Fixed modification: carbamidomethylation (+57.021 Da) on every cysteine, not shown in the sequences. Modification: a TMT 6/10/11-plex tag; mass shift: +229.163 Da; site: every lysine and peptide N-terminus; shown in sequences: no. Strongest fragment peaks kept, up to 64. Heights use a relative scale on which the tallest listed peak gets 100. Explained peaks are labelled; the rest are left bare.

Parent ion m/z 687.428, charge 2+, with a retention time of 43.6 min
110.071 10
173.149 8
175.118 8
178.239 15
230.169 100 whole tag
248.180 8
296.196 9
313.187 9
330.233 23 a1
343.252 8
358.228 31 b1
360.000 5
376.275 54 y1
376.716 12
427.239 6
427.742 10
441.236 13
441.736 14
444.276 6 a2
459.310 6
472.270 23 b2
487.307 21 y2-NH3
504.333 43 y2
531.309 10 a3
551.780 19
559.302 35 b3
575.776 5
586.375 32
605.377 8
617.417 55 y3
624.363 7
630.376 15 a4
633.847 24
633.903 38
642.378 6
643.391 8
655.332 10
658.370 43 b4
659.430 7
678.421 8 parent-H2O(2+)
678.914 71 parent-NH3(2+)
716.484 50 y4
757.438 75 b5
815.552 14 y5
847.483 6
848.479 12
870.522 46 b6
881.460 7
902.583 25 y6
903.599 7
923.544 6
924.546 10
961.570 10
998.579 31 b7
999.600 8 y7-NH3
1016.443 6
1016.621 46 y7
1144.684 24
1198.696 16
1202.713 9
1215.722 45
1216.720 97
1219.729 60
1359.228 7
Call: QNSVVLQK
Chance of being right: 0.99
Cleavages seen: 7 of 7; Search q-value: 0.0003; Source protein: Collagen type XII alpha 1 chain (COL12A1, A0ABI7XGY5); Position in protein: 1804-1811; Taxon: Felis catus; Measured neutral mass: 1372.841 Da; Residues the ladder does not order: none

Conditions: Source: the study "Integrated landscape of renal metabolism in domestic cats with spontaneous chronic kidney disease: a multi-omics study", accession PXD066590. Material from Felis catus was analysed. Protein cleavage by trypsin. These spectra were measured on Orbitrap Fusion Lumos.